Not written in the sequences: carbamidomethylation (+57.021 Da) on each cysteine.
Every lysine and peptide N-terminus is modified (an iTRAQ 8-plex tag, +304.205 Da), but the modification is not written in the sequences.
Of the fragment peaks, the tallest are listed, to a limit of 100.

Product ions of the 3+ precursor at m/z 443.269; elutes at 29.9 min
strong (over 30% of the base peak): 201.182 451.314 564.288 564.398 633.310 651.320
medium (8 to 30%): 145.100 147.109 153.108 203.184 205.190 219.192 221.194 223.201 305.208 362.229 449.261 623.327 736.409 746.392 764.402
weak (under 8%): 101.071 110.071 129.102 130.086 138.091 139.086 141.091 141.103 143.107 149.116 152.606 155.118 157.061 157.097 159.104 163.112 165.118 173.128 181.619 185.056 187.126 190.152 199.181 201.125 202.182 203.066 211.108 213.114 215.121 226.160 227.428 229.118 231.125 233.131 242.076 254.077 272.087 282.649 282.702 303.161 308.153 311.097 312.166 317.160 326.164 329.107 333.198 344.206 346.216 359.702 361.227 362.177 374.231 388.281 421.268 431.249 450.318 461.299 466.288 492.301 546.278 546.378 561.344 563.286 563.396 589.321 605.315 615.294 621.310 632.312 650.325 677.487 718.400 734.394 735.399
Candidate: GDSSLLK - 50%; alternatively GDSLSLK - 15%; alternatively other - 35%
Ion assignments under the best match: {"185.056": "int(DS-H2O)", "203.066": "int(DS)", "226.160": "y1++", "282.702": "y2++", "305.208": "intact tag", "362.229": "b1", "449.261": "a2", "451.314": "y1", "546.278": "b3-H2O", "564.288": "b3", "564.398": "y2", "623.327": "a4", "633.310": "b4-H2O", "651.320": "b4", "677.487": "y3", "736.409": "a5", "746.392": "b5-H2O", "764.402": "b5"}

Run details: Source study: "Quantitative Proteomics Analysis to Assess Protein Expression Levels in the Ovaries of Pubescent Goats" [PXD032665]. The sample was sourced from Capra hircus. Peptides were generated by digestion with trypsin. What were the spectra measured on? Q Exactive HF.